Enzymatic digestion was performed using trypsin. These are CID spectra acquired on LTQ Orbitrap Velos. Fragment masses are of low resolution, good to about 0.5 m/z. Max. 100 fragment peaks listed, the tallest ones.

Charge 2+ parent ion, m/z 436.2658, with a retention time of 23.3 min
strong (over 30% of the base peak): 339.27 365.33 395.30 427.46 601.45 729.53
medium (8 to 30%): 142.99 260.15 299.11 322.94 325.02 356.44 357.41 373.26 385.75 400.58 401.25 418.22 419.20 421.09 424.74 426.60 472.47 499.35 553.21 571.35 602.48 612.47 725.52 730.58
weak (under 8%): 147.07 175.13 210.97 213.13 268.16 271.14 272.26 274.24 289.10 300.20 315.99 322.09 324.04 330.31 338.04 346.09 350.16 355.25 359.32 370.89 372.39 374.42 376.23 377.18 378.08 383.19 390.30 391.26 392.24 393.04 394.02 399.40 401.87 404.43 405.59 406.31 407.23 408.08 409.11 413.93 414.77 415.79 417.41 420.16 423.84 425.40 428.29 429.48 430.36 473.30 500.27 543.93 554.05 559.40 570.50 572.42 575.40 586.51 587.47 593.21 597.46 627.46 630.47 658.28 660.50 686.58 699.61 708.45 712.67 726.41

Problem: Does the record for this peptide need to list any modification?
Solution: Modifications to report: none.

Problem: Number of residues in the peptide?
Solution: Residue count: 8.

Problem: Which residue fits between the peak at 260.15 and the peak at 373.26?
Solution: The spacing of 113.11 matches leucine or isoleucine (L/I), whose residue mass is 113.08.

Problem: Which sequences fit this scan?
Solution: AAQEVLLK
ID confidence: 0.99

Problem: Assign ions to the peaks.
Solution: 260.15 = y2, 271.14 = b3, 356.44 = y3-NH3 or y6-H2O 2+, 365.33 = y6 2+, 373.26 = y3, 374.42 = y3 M+1, 383.19 = b4-NH3, 427.46 = parent-H2O 2+, 472.47 = y4, 499.35 = b5, 500.27 = b5 M+1, 601.45 = y5, 602.48 = y5 M+1, 612.47 = b6, 708.45 = b7-NH3, 725.52 = b7, 726.41 = b7 M+1, 729.53 = y6, 730.58 = y6 M+1

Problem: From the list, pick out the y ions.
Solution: y2, y3, y4, y5 and y6.

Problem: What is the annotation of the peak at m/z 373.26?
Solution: The peak at m/z 373.26 is the ion y3, which here means the last 3 residues (LLK), charge 1+.

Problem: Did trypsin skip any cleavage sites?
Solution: Zero.